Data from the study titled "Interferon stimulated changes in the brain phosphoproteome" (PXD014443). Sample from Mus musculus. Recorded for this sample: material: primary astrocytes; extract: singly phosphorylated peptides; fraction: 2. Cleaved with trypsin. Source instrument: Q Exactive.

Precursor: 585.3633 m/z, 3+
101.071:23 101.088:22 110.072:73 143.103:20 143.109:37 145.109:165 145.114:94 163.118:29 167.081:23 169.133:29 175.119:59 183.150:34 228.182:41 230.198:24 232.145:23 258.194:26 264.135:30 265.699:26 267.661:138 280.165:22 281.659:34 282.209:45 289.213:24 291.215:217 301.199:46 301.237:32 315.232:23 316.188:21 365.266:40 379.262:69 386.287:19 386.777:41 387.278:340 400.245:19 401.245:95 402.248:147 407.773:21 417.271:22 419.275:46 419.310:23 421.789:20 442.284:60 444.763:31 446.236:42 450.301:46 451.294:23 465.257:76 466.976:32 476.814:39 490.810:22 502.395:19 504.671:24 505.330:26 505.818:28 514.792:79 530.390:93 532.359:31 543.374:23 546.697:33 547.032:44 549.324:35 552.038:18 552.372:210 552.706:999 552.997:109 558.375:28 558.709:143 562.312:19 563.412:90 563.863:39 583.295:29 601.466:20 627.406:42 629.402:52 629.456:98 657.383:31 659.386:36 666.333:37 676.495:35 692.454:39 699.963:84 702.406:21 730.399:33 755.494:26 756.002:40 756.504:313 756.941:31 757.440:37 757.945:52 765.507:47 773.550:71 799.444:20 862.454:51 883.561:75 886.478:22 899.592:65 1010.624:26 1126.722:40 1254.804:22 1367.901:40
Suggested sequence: [iTRAQ4plex]-IK[iTRAQ4plex]VQGS[Phospho]PLK[iTRAQ4plex]K[iTRAQ4plex]
How sure: 99%
Close rivals: none
Modifications: an iTRAQ 4-plex tag on the N-terminus, an iTRAQ 4-plex tag on K2, phosphorylation on S6, an iTRAQ 4-plex tag on K9 and an iTRAQ 4-plex tag on K10
Molecular formula: C66[13C]12H141N18[15N]4O20P
Calculated mass: 1753.0714 Da
Matched intensity: 46%
Protein's organism: Mus musculus
Neutral mass: 1753.068 Da
Matched peaks:
291.215	y1
563.412	y2
282.209	y2²⁺
676.495	y3
773.550	y4
387.278	y4²⁺
258.194	b1
530.390	b2
265.699	b2²⁺
629.456	b3
315.232	b3²⁺
379.262	b4²⁺
407.773	b5²⁺
421.789	y5-H3PO4²⁺
899.592	y6-H3PO4
450.301	y6-H3PO4²⁺
1126.722	y8-H3PO4
563.863	y8-H3PO4²⁺
699.963	y9-H3PO4²⁺
883.561	b6-H3PO4
442.284	b6-H3PO4²⁺
490.810	b7-H3PO4²⁺
230.198	a1
502.395	a2
601.466	a3
552.706	parent-H3PO4³⁺
386.287	internal LK[iTRAQ4plex]
101.071	immonium Q
145.109	whole tag